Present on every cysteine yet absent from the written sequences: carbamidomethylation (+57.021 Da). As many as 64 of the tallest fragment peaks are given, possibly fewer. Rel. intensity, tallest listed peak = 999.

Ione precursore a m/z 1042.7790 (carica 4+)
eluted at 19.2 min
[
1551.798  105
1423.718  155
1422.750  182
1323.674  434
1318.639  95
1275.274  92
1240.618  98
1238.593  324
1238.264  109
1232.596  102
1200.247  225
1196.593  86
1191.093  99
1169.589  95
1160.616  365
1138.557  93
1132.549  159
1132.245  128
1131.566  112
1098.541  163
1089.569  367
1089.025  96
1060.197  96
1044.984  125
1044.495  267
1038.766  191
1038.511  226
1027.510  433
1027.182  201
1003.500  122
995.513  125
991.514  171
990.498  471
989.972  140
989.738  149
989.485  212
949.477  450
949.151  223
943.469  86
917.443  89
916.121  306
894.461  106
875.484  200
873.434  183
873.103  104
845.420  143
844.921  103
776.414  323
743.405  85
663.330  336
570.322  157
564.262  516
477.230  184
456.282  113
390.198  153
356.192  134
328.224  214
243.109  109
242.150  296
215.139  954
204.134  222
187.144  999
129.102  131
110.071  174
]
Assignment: TIIQNPTDQQKKDHEKAEFEVHEVYAVDVLVSSGEGK
Confidence: 99%
Modified residues: none; Molecular formula: C182H287N49O63; Monoisotopic mass: 4167.0760 Da; Matched intensity: 84%
Fragment ions: 110.07 (Imm-H); 129.10 (y1-H2O); 187.14 (a2); 204.13 (y2); 215.14 (b2); 242.15 (int(IQ)); 243.11 (int(QN)); 328.22 (b3); 356.19 (int(IQN)); 390.20 (y4); 456.28 (b4); 477.23 (y5); 564.26 (y6); 570.32 (b5); 663.33 (y7); 776.41 (y8); 844.92 (y16++); 845.42 (y16++ iso1); 873.10 (b22+++); 873.43 (b22+++ iso1); 875.48 (y9); 894.46 (y17++); 916.12 (b23+++); 949.15 (b24+++); 949.48 (b24+++ iso1); 990.50 (y10); 1003.50 (b25+++); 1027.18 (b26+++); 1027.51 (b26+++ iso1); 1038.51 (precursor-NH3++++); 1038.77 (precursor-NH3++++ iso1); 1060.20 (b27+++); 1089.57 (y11); 1098.54 (b28+++); 1131.57 (b29+++); 1132.55 (y21++); 1160.62 (y12); 1191.09 (b20++); 1196.59 (y22++); 1200.25 (y32+++); 1238.26 (y33+++); 1238.59 (y33+++ iso1); 1240.62 (b21++); 1318.64 (y35+++); 1323.67 (y13); 1422.75 (y14); 1551.80 (y15)

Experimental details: The analysed material came from Homo sapiens. Digestion protease: trypsin. Fragmentation was carried out by HCD.